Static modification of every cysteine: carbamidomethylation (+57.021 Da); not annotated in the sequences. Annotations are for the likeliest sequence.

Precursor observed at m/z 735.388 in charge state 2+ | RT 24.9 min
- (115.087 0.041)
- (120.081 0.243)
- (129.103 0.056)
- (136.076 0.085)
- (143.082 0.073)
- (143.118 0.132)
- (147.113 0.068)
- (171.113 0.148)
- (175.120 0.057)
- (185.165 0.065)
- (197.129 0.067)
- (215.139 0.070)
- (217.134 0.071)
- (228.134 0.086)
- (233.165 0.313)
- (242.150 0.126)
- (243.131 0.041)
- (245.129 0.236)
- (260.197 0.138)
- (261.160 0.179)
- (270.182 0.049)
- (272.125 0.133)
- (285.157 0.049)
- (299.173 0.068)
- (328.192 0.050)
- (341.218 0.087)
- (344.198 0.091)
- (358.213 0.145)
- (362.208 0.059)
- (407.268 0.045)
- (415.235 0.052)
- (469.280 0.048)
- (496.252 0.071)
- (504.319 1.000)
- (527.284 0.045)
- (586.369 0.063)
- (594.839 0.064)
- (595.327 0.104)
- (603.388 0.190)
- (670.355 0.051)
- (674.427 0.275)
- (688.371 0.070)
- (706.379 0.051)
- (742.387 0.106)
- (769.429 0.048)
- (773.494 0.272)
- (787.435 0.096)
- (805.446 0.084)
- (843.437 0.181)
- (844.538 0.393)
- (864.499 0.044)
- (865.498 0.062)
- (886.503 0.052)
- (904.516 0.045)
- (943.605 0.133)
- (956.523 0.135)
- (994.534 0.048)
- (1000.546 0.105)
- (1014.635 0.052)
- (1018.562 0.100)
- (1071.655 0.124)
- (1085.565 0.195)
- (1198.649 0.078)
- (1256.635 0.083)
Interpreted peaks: y1+ +R at 175.120, y4+ +ASY at 496.252, y5+ +V at 595.327, y6+ +F at 742.387, y7+ +T at 843.437, y8+ +L at 956.523, y9+ +E at 1085.565, y10+ +I at 1198.649, b2+ +AA at 143.082, b3+ +E at 272.125, a2+ at 115.087, Imm-F at 120.081, Imm-Y at 136.076
Assignment: AAEIELTFVASYR
ID confidence: 99%
Calculated mass: 1468.7562 Da; Intensity explained: 20%; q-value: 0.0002; Protein match: LPS-assembly lipoprotein LptE (lptE, Q9KTE8); Location: 106-118; Precursor neutral mass: 1468.761 Da
Probably co-isolated: FLTATTAVVGGLGAVAVAVPFIK, 3+, precursor 734.77. Ions: y1+ at 147.113, y2+ at 260.197, b2+ at 261.160, b3+ at 362.208, y3+ at 407.268, y4+ at 504.319, y5+ at 603.388, y6+ at 674.427, b7+ at 706.379, y7+ at 773.494, b8+ at 805.446, b9+ at 904.516, y9+ at 943.605, y10+ at 1014.635, b11+ at 1018.562, y11+ at 1071.655

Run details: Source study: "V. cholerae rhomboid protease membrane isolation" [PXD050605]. In terms of species, the sample is from Vibrio cholerae O1 biovar El Tor str. N16961. The sample: strain: N16961; material: membrane fraction; fraction: gel band 10. Protease used: trypsin. Measurements were performed with Orbitrap Fusion Lumos as the instrument.